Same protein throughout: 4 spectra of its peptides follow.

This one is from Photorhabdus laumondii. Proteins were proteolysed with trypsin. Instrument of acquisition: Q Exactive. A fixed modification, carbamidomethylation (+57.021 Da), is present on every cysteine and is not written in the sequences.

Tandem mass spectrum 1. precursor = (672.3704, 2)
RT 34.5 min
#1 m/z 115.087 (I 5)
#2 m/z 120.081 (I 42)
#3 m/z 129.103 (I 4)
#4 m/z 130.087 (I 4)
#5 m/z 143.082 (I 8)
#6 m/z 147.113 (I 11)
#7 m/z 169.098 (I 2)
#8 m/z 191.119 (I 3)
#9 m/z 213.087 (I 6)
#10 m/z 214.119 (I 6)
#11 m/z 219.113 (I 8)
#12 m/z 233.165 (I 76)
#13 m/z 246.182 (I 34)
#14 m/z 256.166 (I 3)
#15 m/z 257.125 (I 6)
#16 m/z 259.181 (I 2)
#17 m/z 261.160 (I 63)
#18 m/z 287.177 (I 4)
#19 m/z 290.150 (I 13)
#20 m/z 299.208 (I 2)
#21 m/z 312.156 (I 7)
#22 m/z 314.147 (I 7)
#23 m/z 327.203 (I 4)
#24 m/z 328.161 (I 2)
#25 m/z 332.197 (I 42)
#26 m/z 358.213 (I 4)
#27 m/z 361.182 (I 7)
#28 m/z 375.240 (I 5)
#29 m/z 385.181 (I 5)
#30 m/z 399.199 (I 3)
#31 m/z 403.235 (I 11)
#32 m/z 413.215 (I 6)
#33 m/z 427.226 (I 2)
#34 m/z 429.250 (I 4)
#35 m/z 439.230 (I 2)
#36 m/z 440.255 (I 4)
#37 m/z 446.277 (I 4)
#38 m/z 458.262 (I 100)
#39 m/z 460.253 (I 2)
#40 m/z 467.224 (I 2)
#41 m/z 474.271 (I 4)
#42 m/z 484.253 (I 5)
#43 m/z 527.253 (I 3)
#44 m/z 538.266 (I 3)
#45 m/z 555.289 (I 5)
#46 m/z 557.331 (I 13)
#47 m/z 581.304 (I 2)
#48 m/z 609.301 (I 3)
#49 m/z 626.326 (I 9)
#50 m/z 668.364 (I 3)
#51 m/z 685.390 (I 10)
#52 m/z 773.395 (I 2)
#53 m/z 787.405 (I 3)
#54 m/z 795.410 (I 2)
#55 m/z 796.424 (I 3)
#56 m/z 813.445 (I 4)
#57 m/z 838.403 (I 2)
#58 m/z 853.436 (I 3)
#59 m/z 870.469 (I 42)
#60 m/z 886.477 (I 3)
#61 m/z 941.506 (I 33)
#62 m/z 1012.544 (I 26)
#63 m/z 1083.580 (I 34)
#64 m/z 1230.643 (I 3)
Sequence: LFAAAGQQVPDVK (high)
Peak assignments: internal-AA-CO = 115.087, Imm-F = 120.081, y1-H2O = 129.103, y1-NH3 = 130.087, internal-AA = 143.082, y1 = 147.113, internal-FA-CO = 191.119, internal-PD = 213.087, internal-AAA = 214.119, internal-FA = 219.113, a2 = 233.165, y2 = 246.182, internal-QQ = 257.125, b2 = 261.160, internal-FAA = 290.150, internal-VPD = 312.156, internal-GQQ = 314.147, internal-AAGQ = 328.161, b3 = 332.197, internal-FAAA = 361.182, a4 = 375.240, internal-AGQQ = 385.181, b4 = 403.235, internal-GQQV = 413.215, y8-NH3++ = 427.226, y4-H2O = 440.255, a5 = 446.277, y4 = 458.262, b5 = 474.271, y5 = 557.331, y6-NH3 = 668.364, y6 = 685.390, b8 = 787.405, y7-NH3 = 796.424, y7 = 813.445, y8-NH3 = 853.436, y8 = 870.469, b9 = 886.477, y9 = 941.506, y10 = 1012.544, y11 = 1083.580, y12 = 1230.643

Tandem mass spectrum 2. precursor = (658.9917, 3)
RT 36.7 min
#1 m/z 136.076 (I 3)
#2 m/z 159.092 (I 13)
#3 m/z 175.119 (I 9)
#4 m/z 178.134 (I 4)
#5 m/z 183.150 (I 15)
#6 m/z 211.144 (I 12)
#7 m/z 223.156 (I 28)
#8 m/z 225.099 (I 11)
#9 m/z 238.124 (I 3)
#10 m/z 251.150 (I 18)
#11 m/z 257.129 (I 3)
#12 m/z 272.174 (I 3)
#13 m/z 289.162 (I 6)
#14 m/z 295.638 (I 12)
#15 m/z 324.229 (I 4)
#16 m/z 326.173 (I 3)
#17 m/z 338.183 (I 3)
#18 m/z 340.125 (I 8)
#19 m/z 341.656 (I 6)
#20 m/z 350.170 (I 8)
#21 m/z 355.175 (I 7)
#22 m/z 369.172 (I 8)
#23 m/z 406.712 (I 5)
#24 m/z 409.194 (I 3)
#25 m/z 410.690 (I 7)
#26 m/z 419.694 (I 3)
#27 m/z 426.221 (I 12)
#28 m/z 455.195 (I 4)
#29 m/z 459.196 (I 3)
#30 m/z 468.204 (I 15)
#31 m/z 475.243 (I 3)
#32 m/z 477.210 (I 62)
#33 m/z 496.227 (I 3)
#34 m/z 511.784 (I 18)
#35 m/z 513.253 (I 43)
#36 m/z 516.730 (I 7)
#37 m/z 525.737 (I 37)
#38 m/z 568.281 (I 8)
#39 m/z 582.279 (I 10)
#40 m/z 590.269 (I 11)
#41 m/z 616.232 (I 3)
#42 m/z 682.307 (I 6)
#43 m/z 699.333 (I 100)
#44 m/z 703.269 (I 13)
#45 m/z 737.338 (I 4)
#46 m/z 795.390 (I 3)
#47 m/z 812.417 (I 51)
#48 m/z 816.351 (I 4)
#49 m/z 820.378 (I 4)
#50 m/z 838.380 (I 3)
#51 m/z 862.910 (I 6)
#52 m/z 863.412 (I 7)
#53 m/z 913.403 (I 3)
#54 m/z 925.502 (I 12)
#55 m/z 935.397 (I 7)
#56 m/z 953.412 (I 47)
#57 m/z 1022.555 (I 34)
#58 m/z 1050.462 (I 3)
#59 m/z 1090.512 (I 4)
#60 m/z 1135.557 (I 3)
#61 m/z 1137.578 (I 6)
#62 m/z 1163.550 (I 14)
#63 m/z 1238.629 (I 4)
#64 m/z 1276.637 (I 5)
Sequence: HISHDFTDPLIWSHNR (high)
Peak assignments: Imm-W = 159.092, y1 = 175.119, internal-PL-CO = 183.150, internal-PL = 211.144, a2 = 223.156, internal-SH = 225.099, b4++ = 238.124, b2 = 251.150, y4++ = 257.129, y2 = 289.162, b5++ = 295.638, internal-PLI = 324.229, internal-DPL = 326.173, b3 = 338.183, internal-SHD = 340.125, y5-NH3++ = 341.656, y5++ = 350.170, b6++ = 369.172, y6++ = 406.712, y3-NH3 = 409.194, b7-H2O++ = 410.690, b7++ = 419.694, y3 = 426.221, b8-H2O++ = 468.204, b4 = 475.243, b8++ = 477.210, y4-NH3 = 496.227, y8++ = 511.784, y4 = 513.253, b9-H2O++ = 516.730, b9++ = 525.737, b10++ = 582.279, b5 = 590.269, y5-NH3 = 682.307, y5 = 699.333, b6 = 737.338, y6-NH3 = 795.390, y6 = 812.417, b7-H2O = 820.378, b7 = 838.380, y14++ = 862.910, y14++ isotope = 863.412, y7 = 925.502, b8-H2O = 935.397, b8 = 953.412, y8 = 1022.555, b9 = 1050.462, a10 = 1135.557, y9 = 1137.578, b10 = 1163.550, y10 = 1238.629, b11 = 1276.637

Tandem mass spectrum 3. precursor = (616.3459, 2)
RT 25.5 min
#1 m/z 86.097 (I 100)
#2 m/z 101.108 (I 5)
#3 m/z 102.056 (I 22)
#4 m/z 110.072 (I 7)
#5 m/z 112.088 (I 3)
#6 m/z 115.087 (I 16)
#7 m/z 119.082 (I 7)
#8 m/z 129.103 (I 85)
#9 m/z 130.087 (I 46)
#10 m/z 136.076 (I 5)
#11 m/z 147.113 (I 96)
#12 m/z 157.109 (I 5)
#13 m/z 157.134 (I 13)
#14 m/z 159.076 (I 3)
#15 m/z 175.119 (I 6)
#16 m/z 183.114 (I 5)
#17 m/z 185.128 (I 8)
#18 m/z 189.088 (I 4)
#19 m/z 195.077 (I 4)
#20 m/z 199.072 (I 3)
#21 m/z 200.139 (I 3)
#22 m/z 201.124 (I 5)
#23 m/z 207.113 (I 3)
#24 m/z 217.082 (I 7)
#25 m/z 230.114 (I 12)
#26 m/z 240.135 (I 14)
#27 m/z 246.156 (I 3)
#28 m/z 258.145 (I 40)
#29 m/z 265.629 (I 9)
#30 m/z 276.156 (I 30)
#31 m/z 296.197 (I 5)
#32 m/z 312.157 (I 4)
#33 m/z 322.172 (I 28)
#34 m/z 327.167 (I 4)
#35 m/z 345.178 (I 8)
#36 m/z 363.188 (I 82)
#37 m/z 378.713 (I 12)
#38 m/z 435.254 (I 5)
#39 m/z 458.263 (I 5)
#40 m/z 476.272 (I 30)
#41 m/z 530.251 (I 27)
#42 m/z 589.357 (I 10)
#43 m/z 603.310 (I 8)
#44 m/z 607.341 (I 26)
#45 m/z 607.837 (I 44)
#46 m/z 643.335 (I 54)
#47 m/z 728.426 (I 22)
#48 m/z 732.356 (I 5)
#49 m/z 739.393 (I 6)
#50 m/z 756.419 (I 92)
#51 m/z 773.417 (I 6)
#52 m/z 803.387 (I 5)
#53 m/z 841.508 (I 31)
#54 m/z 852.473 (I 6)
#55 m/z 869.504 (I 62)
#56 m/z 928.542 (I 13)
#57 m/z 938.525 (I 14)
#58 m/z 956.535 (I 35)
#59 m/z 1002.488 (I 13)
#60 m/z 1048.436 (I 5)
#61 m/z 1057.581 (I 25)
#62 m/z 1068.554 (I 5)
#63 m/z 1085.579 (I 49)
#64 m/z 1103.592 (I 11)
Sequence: RMNQLLLSEK (high)
Peak assignments: Imm-L/I = 86.097, Imm-K = 101.108, Imm-E = 102.056, Imm-R-NH3 = 112.088, y1-H2O = 129.103, y1-NH3 = 130.087, y1 = 147.113, internal-LS-H2O = 183.114, internal-SE-CO = 189.088, internal-SE-H2O = 199.072, internal-LS = 201.124, internal-SE = 217.082, y2-H2O = 258.145, y2 = 276.156, b5++ = 322.172, y3-H2O = 345.178, y3 = 363.188, b6++ = 378.713, b7++ = 435.254, y4-H2O = 458.263, y4 = 476.272, b4 = 530.251, y5 = 589.357, p-H2O++ = 607.341, p-NH3++ = 607.837, b5 = 643.335, a6 = 728.426, b6-NH3 = 739.393, b6 = 756.419, a7 = 841.508, b7-NH3 = 852.473, b7 = 869.504, a8 = 928.542, b8-H2O = 938.525, b8 = 956.535, y9-H2O = 1057.581, b9-NH3 = 1068.554, b9 = 1085.579

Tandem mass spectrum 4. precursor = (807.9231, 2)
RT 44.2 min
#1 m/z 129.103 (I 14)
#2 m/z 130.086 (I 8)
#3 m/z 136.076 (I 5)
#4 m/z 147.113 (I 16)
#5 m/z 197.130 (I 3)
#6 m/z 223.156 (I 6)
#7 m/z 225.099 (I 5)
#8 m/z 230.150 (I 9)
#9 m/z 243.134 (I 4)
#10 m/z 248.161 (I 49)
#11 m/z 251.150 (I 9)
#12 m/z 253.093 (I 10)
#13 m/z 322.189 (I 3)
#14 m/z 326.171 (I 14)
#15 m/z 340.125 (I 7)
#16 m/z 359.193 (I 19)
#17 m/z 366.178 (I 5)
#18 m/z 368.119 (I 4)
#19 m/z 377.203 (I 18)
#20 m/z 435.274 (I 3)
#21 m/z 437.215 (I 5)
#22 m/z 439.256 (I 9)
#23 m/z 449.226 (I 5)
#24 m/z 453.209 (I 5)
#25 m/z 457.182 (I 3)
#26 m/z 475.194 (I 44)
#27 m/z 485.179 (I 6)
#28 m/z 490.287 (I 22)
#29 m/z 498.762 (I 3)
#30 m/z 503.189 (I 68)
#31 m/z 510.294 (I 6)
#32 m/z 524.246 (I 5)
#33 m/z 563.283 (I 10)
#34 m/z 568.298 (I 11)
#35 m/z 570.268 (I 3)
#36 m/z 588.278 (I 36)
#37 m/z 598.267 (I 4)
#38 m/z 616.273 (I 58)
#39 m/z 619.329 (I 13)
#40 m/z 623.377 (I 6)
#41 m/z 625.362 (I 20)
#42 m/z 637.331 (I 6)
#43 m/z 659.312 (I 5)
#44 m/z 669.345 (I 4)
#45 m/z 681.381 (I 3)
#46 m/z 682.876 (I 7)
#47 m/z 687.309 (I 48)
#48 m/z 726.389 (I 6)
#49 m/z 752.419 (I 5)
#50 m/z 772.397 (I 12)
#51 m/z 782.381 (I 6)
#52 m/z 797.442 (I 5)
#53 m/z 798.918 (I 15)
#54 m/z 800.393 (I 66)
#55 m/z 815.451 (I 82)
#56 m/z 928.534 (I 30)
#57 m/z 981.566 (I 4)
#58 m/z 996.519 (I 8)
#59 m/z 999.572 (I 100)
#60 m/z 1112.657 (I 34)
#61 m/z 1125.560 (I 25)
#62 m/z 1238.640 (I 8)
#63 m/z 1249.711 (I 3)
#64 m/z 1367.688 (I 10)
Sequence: YSDHIALPVEIETK (high)
Peak assignments: y1-H2O = 129.103, y1-NH3 = 130.086, Imm-Y = 136.076, y1 = 147.113, internal-PV = 197.130, internal-HI-CO = 223.156, internal-DH-CO = 225.099, y2-H2O = 230.150, internal-EI = 243.134, y2 = 248.161, internal-HI = 251.150, internal-DH = 253.093, internal-HIA = 322.189, internal-PVE = 326.171, internal-SDH = 340.125, y3-H2O = 359.193, internal-DHI = 366.178, y3 = 377.203, internal-HIAL = 435.274, internal-DHIA = 437.215, internal-LPVE = 439.256, b8++ = 449.226, internal-SDHI = 453.209, a4 = 475.194, b4-H2O = 485.179, y4 = 490.287, b9++ = 498.762, b4 = 503.189, b10++ = 563.283, internal-PVEIE = 568.298, a5 = 588.278, b5-H2O = 598.267, b5 = 616.273, y5 = 619.329, y11++ = 625.362, a6 = 659.312, internal-PVEIET = 669.345, y12++ = 682.876, b6 = 687.309, y13++ = 726.389, a7 = 772.397, b7-H2O = 782.381, y7-H2O = 797.442, p-H2O++ = 798.918, b7 = 800.393, y7 = 815.451, y8 = 928.534, y9-H2O = 981.566, b9 = 996.519, y9 = 999.572, y10 = 1112.657, b10 = 1125.560, b11 = 1238.640, y11 = 1249.711, b12 = 1367.688

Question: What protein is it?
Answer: Chaperone protein HtpG (htpG, Q7N0P4).

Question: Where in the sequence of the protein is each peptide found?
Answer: YSDHIALPVEIETK (200-213), HISHDFTDPLIWSHNR (255-270), LFAAAGQQVPDVK (556-568), RMNQLLLSEK (620-629).

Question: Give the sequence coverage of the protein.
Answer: The sequence coverage is 53 of 630 residues, equal to 8%.